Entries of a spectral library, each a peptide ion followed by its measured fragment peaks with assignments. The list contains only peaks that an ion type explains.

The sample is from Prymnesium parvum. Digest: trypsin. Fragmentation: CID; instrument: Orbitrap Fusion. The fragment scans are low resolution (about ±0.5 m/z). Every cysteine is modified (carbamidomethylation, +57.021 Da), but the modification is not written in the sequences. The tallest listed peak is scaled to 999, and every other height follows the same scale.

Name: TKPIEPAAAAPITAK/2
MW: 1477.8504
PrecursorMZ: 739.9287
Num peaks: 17
230.1 108 b2
423.3 57 b4-17
529.4 143 y5
530.5 51 y5+i
551.2 98 b5-18
569.3 213 b5
577.3 123 y12^2
625.4 999 y13^2
671.4 135 y7
672.5 69 y7+i
731.3 430 prec-18^2
910.6 931 y10
950.5 66 b10
1039.7 107 y11
1040.7 78 y11+i
1160.8 45 b12
1249.7 732 y13
Confidence in the match: near certain, 99%

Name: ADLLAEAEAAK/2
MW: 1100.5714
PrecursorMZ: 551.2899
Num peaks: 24
218.2 39 y2
289.2 91 y3
300.1 330 b3
385.2 143 a4
395.2 124 b4-18
413.3 444 b4
414.2 92 b4+i
418.2 136 y4
466.3 44 b5-18
472.3 92 y5-17
484.3 254 b5
485.5 26 b5+i
489.3 217 y5
542.1 417 prec-18^2
613.4 141 b6
614.4 42 b6+i
618.3 408 y6
684.4 78 b7
689.4 999 y7
802.5 324 y8
813.4 63 b8
884.4 53 b9
915.5 112 y9
955.4 94 b10
Confidence in the match: near certain, 99%

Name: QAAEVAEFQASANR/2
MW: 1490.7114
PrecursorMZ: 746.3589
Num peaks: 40
289.2 104 y2
343.2 43 y3-17
360.2 198 y3
382.2 32 b4-18
383.1 151 b4-17
400.2 111 b4
447.2 385 y4
448.2 54 y4+i
481.3 67 b5-18
482.2 215 b5-17
499.3 112 b5
518.3 337 y5
519.4 40 y5+i
552.4 41 b6-18
553.2 134 b6-17
554.3 38 b6-17+i
570.2 101 b6
571.4 45 b6+i
611.3 32 y11^2
646.4 355 y6
682.4 162 b7-17 or y13^2
699.4 93 b7
737.3 999 prec-18^2
793.3 262 y7
846.4 122 b8
847.5 32 b8+i
922.5 304 y8
923.3 68 y8+i
974.4 129 b9
993.5 433 y9
994.5 249 y9+i
1028.4 97 b10-17
1029.4 66 b10-17+i
1045.4 116 b10
1092.6 131 y10
1093.6 85 y10+i
1132.7 60 b11
1221.5 68 y11
1222.4 35 y11+i
1292.6 56 y12
Confidence in the match: near certain, 99%

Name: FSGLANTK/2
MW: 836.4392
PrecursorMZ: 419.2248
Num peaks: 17
130.1 24 y1-17
147.1 50 y1
207.1 368 a2
235.1 450 b2
248.2 22 y2
274.1 56 b3-18
292.1 23 b3
362.3 32 y3
377.3 92 a4
405.2 102 b4
410.2 378 prec-18^2
433.3 261 y4
546.3 45 y5
603.4 999 y6
604.4 23 y6+i
672.3 21 y7-18
690.4 192 y7
Confidence in the match: near certain, 99%